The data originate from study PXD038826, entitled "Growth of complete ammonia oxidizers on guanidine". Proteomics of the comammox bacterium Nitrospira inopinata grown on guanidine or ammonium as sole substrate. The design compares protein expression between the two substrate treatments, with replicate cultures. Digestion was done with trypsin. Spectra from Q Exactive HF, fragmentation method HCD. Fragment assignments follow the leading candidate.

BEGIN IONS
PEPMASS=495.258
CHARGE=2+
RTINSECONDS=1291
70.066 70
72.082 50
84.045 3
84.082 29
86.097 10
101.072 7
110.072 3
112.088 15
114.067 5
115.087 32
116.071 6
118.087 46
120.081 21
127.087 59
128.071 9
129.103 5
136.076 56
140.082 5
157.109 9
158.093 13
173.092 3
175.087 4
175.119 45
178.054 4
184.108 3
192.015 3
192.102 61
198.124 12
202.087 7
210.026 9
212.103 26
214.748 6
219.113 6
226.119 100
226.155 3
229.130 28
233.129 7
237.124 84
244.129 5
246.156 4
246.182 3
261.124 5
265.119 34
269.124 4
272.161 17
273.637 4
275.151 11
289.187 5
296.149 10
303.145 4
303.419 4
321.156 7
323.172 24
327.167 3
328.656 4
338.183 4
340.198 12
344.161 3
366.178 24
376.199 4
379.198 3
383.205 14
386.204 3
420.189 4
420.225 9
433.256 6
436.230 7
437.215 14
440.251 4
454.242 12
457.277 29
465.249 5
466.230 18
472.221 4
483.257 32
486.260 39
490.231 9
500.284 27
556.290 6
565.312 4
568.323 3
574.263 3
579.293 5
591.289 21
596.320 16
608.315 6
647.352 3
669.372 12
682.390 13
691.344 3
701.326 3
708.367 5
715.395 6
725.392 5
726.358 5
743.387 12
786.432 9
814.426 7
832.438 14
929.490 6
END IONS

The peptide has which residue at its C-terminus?
V, valine.

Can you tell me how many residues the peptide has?
Residue count: 8.

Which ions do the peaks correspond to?
imm(P) at 70.066, imm(V) at 72.082, imm(Q-NH3) at 84.045, imm(Q) at 101.072, y1 at 118.087, imm(Y) at 136.076, a2 at 237.124, b2 at 265.119, y2-NH3 at 272.161, y2 at 289.187, int(PQP) at 323.172, int(TPQ) at 327.167, b3-H2O at 344.161, int(PNK[Carbamyl]) at 383.205, y3-NH3 at 386.204, int(PQPN) at 437.215, b4-H2O at 472.221, y4-NH3 at 483.257, b4 at 490.231, y4 at 500.284, int(PQPNK[Carbamyl]) at 608.315, b6 at 701.326, y6-NH3 at 708.367, y6 at 725.392

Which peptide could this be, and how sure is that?
YTPQPNK[Carbamyl]V
Chance of being right: 90%
Other candidates: none in contention

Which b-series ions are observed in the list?
b2, b4 and b6.